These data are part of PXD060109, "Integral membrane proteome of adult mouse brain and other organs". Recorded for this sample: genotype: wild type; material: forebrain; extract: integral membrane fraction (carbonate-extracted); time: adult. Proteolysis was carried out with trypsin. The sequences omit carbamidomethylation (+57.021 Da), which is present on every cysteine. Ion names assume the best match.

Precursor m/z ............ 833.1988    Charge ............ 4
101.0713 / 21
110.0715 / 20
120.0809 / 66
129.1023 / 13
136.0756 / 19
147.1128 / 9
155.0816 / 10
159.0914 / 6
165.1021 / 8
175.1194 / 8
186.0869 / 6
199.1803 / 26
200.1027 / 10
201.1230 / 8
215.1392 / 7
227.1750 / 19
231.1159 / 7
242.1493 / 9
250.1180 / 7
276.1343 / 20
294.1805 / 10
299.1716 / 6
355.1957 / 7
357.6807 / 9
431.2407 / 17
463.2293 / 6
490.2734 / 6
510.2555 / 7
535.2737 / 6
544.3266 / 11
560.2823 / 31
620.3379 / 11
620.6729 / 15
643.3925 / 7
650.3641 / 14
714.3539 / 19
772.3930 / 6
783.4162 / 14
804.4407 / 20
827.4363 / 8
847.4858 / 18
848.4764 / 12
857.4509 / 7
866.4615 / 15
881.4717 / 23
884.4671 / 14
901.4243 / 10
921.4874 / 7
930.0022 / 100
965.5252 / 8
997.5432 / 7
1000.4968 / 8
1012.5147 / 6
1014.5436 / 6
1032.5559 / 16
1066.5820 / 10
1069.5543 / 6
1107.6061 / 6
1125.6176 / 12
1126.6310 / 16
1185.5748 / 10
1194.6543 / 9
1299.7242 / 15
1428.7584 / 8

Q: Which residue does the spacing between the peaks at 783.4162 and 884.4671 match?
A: Observed difference: 101.0509. Matching residue: threonine (T). Residue mass: 101.0477.

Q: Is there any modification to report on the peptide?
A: None to report.

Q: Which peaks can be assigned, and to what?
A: 147.11 y1, 294.18 y2, 431.24 y3, 544.33 y4, 643.39 y5, 215.14 y5+++, 847.49 y7, 1032.56 y9, 1299.72 y12, 650.36 y12++, 804.44 y15++, 881.47 y17++, 930.00 y18++, 620.34 y18+++, 965.53 y19++, 227.18 b2, 783.42 b8, 884.47 b9, 997.54 b10, 1125.62 b11, 129.10 y1-H2O, 921.49 y18-NH3++, 866.46 b9-H2O, 1107.61 b11-H2O, 199.18 a2, 155.08 GP internal, 186.09 GQ internal, 200.10 QA internal, 201.12 LS internal, 242.15 LQ internal, 276.13 QF internal, 299.17 LGQ internal, 463.23 PGPPN internal, 560.28 PPGPPN internal, 101.07 imm(Q), 110.07 imm(H), 120.08 imm(F), 620.67 y18+++ iso1

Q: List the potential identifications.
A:
1. LLSSGPDLTLQFQAPPGPPNPGLGQGFVLHFK	very strong

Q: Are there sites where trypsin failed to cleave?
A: Missed sites: 0.

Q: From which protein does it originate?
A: Seizure 6-like protein 2 (Sez6l2, Q4V9Z5), residues 605 to 636.

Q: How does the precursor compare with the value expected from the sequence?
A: Expected m/z 833.1975; deviation +1.6 ppm.